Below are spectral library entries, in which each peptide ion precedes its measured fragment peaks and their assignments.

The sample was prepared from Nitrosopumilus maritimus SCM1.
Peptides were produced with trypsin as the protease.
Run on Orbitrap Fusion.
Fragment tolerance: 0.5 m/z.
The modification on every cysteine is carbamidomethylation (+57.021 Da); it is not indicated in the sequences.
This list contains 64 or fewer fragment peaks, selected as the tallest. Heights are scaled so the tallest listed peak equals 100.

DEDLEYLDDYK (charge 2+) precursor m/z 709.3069
(129.07,20%) <y1-H2O>;
(136.09,11%) <imm Y>;
(147.17,12%) <y1>;
(157.11,8%);
(175.14,12%);
(185.16,15%);
(199.17,11%);
(201.17,14%);
(212.09,17%);
(213.10,8%);
(215.10,9%);
(217.12,27%) <a2>;
(229.15,45%);
(245.11,21%) <b2>;
(251.16,9%);
(258.12,8%);
(299.15,9%);
(310.22,16%) <y2>;
(316.18,8%);
(355.22,17%);
(356.16,12%);
(360.14,42%) <b3>;
(361.26,12%) <b3 isotope>;
(373.18,21%);
(425.22,13%) <y3>;
(441.26,9%);
(452.26,9%);
(458.19,8%);
(469.22,11%);
(523.24,11%) <y4-NH3>;
(540.33,21%) <y4>;
(557.30,12%);
(575.46,29%);
(576.38,8%);
(602.31,8%) <b5>;
(653.34,18%) <y5>;
(683.33,9%);
(683.82,9%);
(690.42,10%);
(747.46,82%);
(748.45,33%);
(789.52,12%);
(816.40,22%) <y6>;
(817.38,13%) <y6 isotope>;
(860.51,48%);
(861.61,21%);
(902.57,11%);
(927.46,8%) <y7-H2O>;
(931.59,100%);
(932.59,40%);
(933.54,10%);
(945.47,35%) <y7>;
(946.44,17%) <y7 isotope>;
(973.56,10%);
(989.48,8%);
(1044.60,16%);
(1058.59,8%) <y8>;
(1088.48,10%);
(1101.72,31%);
(1102.68,24%);
(1173.58,15%) <y9>;
(1174.59,13%) <y9 isotope>;
(1188.70,28%);
(1189.63,13%)
Confidence: 0.99

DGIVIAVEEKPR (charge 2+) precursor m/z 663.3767
(129.12,9%);
(136.07,15%);
(156.05,13%) <b2-NH3>;
(159.08,7%);
(171.07,6%);
(173.08,7%) <b2>;
(175.19,6%) <y1>;
(185.18,14%);
(189.10,7%);
(201.09,8%);
(213.14,7%);
(217.14,11%);
(228.11,12%);
(229.11,9%);
(243.16,7%);
(257.08,9%);
(258.14,16%) <a3>;
(284.15,6%);
(286.14,77%) <b3>;
(287.17,8%);
(339.21,7%);
(357.14,7%) <a4>;
(385.22,43%) <b4>;
(387.17,7%);
(400.28,14%) <y3>;
(404.23,9%);
(432.24,7%);
(456.26,7%);
(470.11,9%);
(471.23,15%) <y8++>;
(471.91,7%);
(475.33,8%);
(498.27,10%) <b5>;
(520.78,11%);
(521.29,14%) <y9++>;
(529.36,14%) <y4>;
(532.31,27%);
(541.39,8%) <a6>;
(553.43,7%);
(555.40,6%);
(569.38,9%) <b6>;
(621.37,7%);
(631.41,19%);
(632.74,6%);
(640.42,6%);
(654.37,10%) <precursor-H2O++>;
(654.85,10%);
(658.38,26%) <y5>;
(718.35,11%);
(719.28,13%);
(757.53,33%) <y6>;
(758.40,16%) <y6 isotope>;
(794.43,11%);
(811.42,8%) <y7-NH3>;
(820.39,10%);
(828.52,100%) <y7>;
(829.52,39%) <y7 isotope>;
(895.48,11%);
(941.63,71%) <y8>;
(942.60,38%) <y8 isotope>;
(952.53,30%);
(1040.64,31%) <y9>;
(1041.65,14%) <y9 isotope>;
(1168.61,7%)
Confidence: 0.99